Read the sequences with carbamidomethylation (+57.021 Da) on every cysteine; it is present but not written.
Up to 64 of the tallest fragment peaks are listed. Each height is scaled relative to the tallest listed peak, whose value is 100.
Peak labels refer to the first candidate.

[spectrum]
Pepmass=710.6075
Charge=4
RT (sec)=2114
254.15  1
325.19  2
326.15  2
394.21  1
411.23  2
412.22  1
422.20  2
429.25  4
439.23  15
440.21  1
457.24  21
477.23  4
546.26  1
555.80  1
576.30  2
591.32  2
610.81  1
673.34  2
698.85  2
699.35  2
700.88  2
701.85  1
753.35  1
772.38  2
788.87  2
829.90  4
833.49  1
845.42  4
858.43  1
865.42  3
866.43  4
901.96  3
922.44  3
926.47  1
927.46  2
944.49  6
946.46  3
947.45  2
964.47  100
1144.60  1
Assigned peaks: 829.90 y15(2+) | 922.44 y17(2+) | 865.42 y16(2+) | 772.38 y14(2+) | 699.35 y13(2+) iso1 | 698.85 y13(2+) | 591.32 b11(2+) | 833.49 b8 | 555.80 b10(2+)
Interpretation: LHPLVTTAYNADFDGDQMAVHVPLSK
Posterior probability: 60%

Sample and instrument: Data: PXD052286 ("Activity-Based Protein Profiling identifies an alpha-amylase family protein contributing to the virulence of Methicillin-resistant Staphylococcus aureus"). The material is from Staphylococcus aureus. Recorded for this sample: strain: USA300 JE2; material: cells; medium: tryptic soy agar with 100 mM MgCl2; time: 24 h growth; extract: streptavidin enrichment of probe-labelled proteins. The proteins had been digested by trypsin. The instrument in this experiment was LTQ Orbitrap; ions were fragmented by CID.